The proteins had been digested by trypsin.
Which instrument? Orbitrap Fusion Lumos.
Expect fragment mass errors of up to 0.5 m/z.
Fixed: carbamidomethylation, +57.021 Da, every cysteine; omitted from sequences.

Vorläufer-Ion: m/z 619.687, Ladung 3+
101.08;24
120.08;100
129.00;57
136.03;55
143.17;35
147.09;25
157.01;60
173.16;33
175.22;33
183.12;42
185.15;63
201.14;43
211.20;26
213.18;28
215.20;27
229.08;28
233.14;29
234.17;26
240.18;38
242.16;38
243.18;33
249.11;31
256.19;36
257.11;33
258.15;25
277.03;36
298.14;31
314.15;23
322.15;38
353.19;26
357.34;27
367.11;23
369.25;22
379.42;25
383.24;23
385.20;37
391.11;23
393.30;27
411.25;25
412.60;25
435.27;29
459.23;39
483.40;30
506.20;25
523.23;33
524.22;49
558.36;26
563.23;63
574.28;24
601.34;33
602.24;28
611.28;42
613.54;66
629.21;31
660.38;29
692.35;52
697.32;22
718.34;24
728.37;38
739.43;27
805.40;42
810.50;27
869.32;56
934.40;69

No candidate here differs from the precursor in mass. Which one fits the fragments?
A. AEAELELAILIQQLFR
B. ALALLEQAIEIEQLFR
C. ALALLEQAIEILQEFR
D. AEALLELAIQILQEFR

It's B: ALALLEQAIEIEQLFR.

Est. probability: 0.99
Interpreted peaks: 175.22 is y1, 322.15 is y2, 435.27 is y3, 563.23 is y4, 692.35 is y5, 805.40 is y6, 934.40 is y7, 524.22 is y8++, 185.15 is b2, 256.19 is b3, 369.25 is b4, 611.28 is b6, 739.43 is b7, 810.50 is b8, 574.28 is b11-H2O++, 157.01 is a2 or y1-H2O, 120.08 is Imm-F